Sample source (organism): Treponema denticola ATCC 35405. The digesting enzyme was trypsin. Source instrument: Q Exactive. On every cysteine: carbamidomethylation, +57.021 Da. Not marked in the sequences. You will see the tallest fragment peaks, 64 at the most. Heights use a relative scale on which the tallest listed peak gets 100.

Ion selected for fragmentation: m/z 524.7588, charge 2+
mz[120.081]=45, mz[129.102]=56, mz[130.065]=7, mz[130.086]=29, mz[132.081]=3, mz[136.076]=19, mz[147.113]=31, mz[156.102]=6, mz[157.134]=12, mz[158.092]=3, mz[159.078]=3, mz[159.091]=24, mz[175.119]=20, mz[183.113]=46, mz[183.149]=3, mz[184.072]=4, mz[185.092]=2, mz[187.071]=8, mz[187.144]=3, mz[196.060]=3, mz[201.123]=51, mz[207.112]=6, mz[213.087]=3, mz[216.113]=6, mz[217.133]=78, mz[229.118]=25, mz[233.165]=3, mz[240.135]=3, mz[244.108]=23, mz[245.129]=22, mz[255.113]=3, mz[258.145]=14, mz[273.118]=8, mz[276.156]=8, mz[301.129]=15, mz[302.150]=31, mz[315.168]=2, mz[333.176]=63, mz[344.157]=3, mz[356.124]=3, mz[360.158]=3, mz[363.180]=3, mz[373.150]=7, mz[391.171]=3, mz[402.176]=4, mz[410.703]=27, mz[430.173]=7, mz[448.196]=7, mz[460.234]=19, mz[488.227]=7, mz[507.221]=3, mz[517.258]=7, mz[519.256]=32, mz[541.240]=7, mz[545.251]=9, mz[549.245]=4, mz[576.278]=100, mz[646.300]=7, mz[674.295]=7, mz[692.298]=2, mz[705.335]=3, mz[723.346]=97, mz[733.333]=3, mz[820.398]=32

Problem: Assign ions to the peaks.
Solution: 576.278: y(5), 723.346: y(6), 217.133: int PF-CO, 333.176: y(3), 129.102: y(1)-H2O, 201.123: a(2), 120.081: imm. F, 820.398: y(7), 519.256: y(4), 147.113: y(1), 302.150: int PFG, 130.086: y(1)-NH3, 410.703: y(7)²⁺, 229.118: b(2), 159.091: imm. W, 244.108: int GW, 245.129: int PF, 301.129: int GWG, 258.145: y(2)-H2O, 545.251: int PFGWG, 276.156: y(2), 187.071: int GE, 674.295: int PFGWGE, 448.196: int FGWG, 373.150: int WGE, 430.173: int GWGE, 488.227: int PFGW, 216.113: int GW-CO, 705.335: y(6)-H2O, 159.078: int GE-CO, 360.158: int DPF, 213.087: int DP, 185.092: int DP-CO, 315.168: y(3)-H2O

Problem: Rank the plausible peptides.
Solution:
1. LDPFGWGEK (99%)

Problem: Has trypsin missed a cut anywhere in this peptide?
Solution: No, none.

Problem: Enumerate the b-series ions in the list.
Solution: b2.

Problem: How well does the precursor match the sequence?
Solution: m/z (calc) = 524.7585; error = +0.5 ppm.

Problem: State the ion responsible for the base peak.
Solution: What appears at m/z 576.278 is y(5), namely the last 5 residues (GWGEK), charge 1+.